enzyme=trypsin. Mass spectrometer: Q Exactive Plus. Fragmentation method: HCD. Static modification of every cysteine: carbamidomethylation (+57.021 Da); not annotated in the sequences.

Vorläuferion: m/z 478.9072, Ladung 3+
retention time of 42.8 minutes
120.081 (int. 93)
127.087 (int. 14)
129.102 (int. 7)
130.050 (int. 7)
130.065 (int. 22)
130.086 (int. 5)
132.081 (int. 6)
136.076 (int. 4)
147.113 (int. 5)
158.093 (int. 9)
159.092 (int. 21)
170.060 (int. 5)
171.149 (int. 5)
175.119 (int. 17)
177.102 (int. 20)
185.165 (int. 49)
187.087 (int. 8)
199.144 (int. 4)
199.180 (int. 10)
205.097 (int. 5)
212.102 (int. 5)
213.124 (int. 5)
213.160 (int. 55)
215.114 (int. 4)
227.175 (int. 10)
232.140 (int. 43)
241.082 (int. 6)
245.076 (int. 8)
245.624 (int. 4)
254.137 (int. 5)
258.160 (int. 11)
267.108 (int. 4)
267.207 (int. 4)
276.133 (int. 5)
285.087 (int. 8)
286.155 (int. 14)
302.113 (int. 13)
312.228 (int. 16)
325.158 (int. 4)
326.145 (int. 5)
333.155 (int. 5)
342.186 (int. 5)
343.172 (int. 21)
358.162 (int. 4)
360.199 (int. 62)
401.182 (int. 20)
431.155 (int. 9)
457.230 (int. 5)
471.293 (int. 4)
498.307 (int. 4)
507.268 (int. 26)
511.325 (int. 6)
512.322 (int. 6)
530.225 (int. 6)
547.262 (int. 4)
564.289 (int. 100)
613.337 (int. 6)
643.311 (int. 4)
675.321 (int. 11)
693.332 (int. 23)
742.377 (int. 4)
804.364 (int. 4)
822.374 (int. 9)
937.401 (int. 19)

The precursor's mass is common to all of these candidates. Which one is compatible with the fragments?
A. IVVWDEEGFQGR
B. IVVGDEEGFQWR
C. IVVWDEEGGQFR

A, sequence IVVWDEEGFQGR.

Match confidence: 99%
Peak labels: imm(F) = 120.081; y1-NH3 = 158.093; imm(W) = 159.092; int VV-CO = 171.149; y1 = 175.119; int GF-CO = 177.102; a2 = 185.165; int VV = 199.144; int GF = 205.097; b2 = 213.160; y2-NH3 = 215.114; y2 = 232.140; int DE = 245.076; y4-NH3++ = 245.624; y4++ = 254.137; int VW-CO = 258.160; int FQ = 276.133; int VW = 286.155; int WD = 302.113; b3 = 312.228; int GFQ = 333.155; y3-H2O = 342.186; y3-NH3 = 343.172; y3 = 360.199; int VWD = 401.182; int WDE = 431.155; b4 = 498.307; y4 = 507.268; int VWDE = 530.225; y5-NH3 = 547.262; y5 = 564.289; b5 = 613.337; y6-H2O = 675.321; y6 = 693.332; b6 = 742.377; y7-H2O = 804.364; y7 = 822.374; y8 = 937.401